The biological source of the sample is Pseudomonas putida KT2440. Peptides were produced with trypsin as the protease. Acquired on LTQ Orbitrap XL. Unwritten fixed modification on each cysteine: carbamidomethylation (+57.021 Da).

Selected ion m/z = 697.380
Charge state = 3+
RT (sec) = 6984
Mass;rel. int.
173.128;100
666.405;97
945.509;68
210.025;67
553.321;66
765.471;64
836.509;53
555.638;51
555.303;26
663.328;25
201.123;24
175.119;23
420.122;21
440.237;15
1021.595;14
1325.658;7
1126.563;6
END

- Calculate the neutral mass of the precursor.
  It comes to 2089.118 Da, via (m/z − 1.00728) × 3.

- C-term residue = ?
  Arginine, R.

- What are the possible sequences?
  SLAERPQWTGQAVIIQHR, probability 0.99

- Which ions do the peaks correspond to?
  173.128 a2; 175.119 y1; 201.123 b2; 440.237 y3; 553.321 y4; 663.328 b12^2; 666.405 y5; 765.471 y6; 836.509 y7; 945.509 y16^2; 1021.595 y9; 1126.563 b10; 1325.658 b12

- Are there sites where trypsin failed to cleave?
  Missed cleavages: none.

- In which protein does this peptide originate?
  S-adenosylmethionine-dependent methyltransferase domain-containing protein (PP_4306, Q88EZ4), residues 81 to 98.

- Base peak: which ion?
  The peak at m/z 173.128 comes from a2, that is, the first 2 residues (SL), charge 1+, minus CO.